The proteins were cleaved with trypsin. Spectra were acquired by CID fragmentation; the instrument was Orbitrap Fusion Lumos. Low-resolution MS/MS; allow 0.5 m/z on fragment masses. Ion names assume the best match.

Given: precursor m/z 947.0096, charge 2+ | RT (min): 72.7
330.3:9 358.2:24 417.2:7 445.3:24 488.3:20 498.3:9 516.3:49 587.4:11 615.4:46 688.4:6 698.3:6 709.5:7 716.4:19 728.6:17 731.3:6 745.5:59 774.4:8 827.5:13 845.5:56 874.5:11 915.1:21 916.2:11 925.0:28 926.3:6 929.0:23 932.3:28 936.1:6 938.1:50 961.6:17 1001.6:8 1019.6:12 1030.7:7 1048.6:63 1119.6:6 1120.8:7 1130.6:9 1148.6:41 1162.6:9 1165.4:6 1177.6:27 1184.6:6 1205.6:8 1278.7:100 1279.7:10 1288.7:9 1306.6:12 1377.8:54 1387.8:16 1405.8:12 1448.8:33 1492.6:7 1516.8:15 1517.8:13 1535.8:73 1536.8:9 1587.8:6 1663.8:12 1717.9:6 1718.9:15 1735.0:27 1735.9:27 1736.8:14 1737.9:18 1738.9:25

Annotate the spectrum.
ion	m/z
a1	330.3
b1	358.2
a2	417.2
b2	445.3
a3 or y4	488.3
b3-H2O	498.3
b3	516.3
y5	587.4
b4	615.4
b5-H2O	698.3
b5	716.4
y7	745.5
b6-H2O	827.5
b6	845.5
y8	874.5
p-H2O++	938.1
y9	961.6
b8-H2O	1001.6
b8	1019.6
y10-H2O	1030.7
y10	1048.6
b9-H2O	1130.6
b9	1148.6
y11	1177.6
b10	1205.6
y12	1278.7
y12 13C	1279.7
b11-H2O	1288.7
b11	1306.6
y13	1377.8
b12-H2O	1387.8
b12	1405.8
y14	1448.8
b13	1492.6
y15	1535.8
y15 13C	1536.8
b14-H2O	1587.8
b15	1718.9

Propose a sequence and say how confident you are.
(+229.16)-QSAVTESSEGTVSLLR [99%]